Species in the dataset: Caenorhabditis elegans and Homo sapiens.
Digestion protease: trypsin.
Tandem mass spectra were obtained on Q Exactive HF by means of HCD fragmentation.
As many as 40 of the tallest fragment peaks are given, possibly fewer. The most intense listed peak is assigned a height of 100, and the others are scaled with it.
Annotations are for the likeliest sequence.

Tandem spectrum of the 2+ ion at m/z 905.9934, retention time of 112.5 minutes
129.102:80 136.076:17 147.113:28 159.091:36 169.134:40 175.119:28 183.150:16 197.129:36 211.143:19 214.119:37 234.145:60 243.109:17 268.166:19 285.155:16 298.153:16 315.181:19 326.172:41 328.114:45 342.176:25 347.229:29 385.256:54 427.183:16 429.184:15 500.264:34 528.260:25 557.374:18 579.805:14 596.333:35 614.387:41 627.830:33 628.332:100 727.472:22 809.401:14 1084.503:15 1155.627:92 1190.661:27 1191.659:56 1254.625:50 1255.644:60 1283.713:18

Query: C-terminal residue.
Lysine, K.

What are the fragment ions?
147.113 (y1), 234.145 (y2), 347.229 (y3), 614.387 (y6), 727.472 (y7), 1155.627 (y11), 1283.713 (y12), 214.119 (b2), 285.155 (b3), 342.176 (b4), 528.260 (b5), 1084.503 (b10), 129.102 (y1-H2O), 500.264 (a5), 243.109 (internal NAG), 268.166 (internal IGP), 159.091 (W immonium)

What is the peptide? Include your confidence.
VNAGWKPDTDIGPLISK
Estimated confidence: near certain, 99%
Other possibilities: none close

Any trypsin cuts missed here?
Count: 0.